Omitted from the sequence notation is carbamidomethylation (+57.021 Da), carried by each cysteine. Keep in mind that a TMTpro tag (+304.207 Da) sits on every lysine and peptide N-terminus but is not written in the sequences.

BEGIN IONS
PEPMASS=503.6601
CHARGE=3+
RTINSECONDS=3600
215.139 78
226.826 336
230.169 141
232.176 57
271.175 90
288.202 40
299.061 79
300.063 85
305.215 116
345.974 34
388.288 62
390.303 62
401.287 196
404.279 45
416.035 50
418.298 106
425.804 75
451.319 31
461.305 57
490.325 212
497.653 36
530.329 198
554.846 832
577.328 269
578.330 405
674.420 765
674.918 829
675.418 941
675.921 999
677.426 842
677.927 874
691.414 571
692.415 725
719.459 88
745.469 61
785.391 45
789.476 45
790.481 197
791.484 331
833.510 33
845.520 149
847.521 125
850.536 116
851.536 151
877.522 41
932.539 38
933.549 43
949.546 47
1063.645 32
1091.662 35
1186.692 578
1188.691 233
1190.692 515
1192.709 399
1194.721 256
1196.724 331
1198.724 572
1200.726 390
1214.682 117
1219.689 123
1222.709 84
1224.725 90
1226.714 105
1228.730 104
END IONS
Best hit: IKEEILR
Posterior probability: 90%
Also possible: n/a
Modifications: only the fixed ones | Molecular formula: C56[13C]14H123N13[15N]4O18 | Explained intensity: 12% | Bond coverage: 5 of 6 | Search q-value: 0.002 | From protein: peptidylprolyl isomerase (ppiC, Q6MRQ6) | Residues: 73-79 | Organism: Bdellovibrio bacteriovorus
Identified fragments: 271.175 y2-NH3, 288.202 y2, 305.215 intact tag, 390.303 a1, 401.287 y3, 418.298 b1, 425.804 b2²⁺, 490.325 b3²⁺, 497.653 precursor-H2O³⁺, 530.329 y4, 554.846 b4²⁺

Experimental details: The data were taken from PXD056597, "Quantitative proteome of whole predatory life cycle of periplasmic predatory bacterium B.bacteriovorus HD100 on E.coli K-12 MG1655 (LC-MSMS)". Taxon: Bdellovibrio bacteriovorus HD100. Proteins were cut into peptides with trypsin. Mass spectrometer used: Orbitrap Fusion Lumos.